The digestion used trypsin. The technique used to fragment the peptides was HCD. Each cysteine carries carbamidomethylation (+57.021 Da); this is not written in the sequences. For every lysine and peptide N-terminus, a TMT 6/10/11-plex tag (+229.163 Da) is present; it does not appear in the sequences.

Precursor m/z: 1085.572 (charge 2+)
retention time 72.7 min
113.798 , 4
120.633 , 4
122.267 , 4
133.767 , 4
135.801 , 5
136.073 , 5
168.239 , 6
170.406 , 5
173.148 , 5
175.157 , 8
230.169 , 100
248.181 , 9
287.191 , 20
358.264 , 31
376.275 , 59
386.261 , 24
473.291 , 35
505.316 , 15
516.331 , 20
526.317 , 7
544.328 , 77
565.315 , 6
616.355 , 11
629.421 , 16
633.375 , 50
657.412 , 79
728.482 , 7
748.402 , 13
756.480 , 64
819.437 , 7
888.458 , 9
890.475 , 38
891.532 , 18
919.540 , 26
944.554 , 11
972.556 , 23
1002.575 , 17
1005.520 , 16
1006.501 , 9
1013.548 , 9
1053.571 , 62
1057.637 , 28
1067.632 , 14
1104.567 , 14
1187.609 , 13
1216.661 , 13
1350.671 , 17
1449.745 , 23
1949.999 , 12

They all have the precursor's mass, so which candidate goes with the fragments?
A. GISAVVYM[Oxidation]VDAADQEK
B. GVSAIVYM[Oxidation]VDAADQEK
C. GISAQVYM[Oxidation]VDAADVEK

B fits best.

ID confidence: very high, 99%
Labelled peaks: 136.073: imm Y | 230.169: cleaved tag | 287.191: b1 | 358.264: a2 | 376.275: y1 | 386.261: b2 | 473.291: b3 | 505.316: y2 | 516.331: a4 | 526.317: b4-H2O | 544.328: b4 | 616.355: y3-NH3 | 633.375: y3 | 657.412: b5 | 728.482: a6 | 748.402: y4 | 756.480: b6 | 819.437: y5 | 890.475: y6 | 919.540: b7 | 1002.575: b8-CH4SO | 1053.571: parent-CH4SO^2 | 1104.567: y8 | 1187.609: y9-CH4SO | 1350.671: y10-CH4SO | 1449.745: y11-CH4SO